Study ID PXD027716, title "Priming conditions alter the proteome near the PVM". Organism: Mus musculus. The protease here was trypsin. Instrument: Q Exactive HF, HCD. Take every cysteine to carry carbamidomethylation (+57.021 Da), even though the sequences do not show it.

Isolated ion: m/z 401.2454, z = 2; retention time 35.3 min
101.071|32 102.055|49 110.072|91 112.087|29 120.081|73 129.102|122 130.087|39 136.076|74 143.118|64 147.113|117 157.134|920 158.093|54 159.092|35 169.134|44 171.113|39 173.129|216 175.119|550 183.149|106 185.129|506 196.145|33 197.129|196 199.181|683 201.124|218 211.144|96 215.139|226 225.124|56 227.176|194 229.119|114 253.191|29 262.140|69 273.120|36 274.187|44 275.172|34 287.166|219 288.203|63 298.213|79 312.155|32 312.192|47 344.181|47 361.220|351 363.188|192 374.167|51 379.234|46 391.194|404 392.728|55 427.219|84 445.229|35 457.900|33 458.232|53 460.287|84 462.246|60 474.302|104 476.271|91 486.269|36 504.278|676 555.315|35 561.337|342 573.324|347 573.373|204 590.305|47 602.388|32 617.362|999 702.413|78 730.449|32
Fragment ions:
ion	m/z
y(1) +R	175.119
y(3) +TD	391.194
y(4) +L	504.278
y(5) +L	617.362
y(6) +L	730.449
b(2) +AL	185.129
b(3) +L	298.213
y(1)-NH3	158.093
y(2)-NH3	273.120
y(3)-NH3	374.167
y(4)-H2O	486.269
a(2)	157.134
int LT-H2O	197.129
int LL-CO	199.181
int LT	215.139
int LL	227.176
Imm-R-NH3	112.087
Best candidate: ALLLTDR
Estimated probability: 99%
Other possibilities: none close
Theoretical neutral mass: 800.4756 Da; Precursor mass error: +0.8 ppm; Source protein: Unconventional myosin-Ig (Myo1g, Q5SUA5); Position in protein: 894-900; Species: Mus musculus; Stretches of unproven order: T5-D6